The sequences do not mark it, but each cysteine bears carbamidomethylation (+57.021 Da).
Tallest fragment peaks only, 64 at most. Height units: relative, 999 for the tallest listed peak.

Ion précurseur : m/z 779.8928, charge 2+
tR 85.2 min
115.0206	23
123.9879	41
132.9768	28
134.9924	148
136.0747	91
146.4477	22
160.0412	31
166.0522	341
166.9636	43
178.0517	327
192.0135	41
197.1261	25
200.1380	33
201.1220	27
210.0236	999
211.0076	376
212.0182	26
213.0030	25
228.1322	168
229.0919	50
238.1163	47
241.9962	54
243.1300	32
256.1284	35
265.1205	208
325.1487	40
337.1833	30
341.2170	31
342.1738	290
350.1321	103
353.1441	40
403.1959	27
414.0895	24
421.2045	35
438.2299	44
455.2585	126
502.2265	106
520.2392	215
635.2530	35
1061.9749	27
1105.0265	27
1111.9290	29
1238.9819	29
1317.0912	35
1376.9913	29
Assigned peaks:
166.0522  y1
200.1380  a2
201.1220  y2-CH4SO
228.1322  b2
238.1163  internal PGT-H2O
256.1284  internal PGT
265.1205  y2
325.1487  b3-NH3
341.2170  internal NLI
342.1738  b3
438.2299  b4-NH3
455.2585  b4
502.2265  y5-H2O
520.2392  y5
Shortlist:
* INNLIENIDPGTVM[+15.9949] | 0.90
Formula: C66H111N17O24S
Calculated monoisotopic mass: 1557.7709 Da
Intensity explained: 37%
Bond coverage: 6 of 13
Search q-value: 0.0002
Protein's organism: Homo sapiens
Peptide ends: one end was not made by the enzyme
Residues whose order the peaks leave open: I1-N2, I5-D9, P10-T12

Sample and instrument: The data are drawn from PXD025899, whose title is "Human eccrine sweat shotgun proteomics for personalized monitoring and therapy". organism=Homo sapiens. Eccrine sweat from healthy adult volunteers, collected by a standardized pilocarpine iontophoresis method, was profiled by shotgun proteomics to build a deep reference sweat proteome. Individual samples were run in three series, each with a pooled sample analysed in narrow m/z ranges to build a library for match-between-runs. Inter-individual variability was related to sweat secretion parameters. Sample conditions: run type: pooled QC. Digestion protease: trypsin. MS instrument: Q Exactive Plus | fragmentation: HCD.